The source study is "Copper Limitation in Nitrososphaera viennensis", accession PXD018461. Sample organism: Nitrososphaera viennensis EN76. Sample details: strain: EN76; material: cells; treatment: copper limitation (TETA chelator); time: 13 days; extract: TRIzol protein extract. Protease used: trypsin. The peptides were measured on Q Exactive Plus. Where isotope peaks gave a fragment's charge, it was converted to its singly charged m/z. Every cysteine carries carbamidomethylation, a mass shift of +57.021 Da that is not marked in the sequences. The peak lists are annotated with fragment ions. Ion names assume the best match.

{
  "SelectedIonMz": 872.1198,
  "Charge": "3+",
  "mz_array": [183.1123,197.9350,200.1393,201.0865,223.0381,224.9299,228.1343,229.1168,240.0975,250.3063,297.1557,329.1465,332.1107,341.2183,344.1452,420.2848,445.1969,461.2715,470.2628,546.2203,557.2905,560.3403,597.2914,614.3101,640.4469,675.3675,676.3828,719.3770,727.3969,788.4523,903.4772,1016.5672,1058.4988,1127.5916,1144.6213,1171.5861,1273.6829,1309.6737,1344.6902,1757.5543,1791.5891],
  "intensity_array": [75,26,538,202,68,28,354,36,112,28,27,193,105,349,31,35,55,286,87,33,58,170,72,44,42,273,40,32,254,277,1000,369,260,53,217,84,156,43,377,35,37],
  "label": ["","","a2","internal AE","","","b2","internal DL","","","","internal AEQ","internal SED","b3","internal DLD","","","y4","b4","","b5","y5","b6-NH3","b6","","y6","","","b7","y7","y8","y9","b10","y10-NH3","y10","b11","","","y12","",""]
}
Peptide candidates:
1. NLLESGISEDLVAEQLDLDVNTVK [99%]
PTMs: none
Molecular formula: C112H188N28O43
Calculated monoisotopic mass: 2613.3385 Da
Backbone bonds with an ion: 16 of 23
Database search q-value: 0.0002
Organism: Nitrososphaera viennensis
Precursor neutral mass: 2613.338 Da
Order not shown by the fragments: N1-L2, S8-D10, A13-E14, N21-K24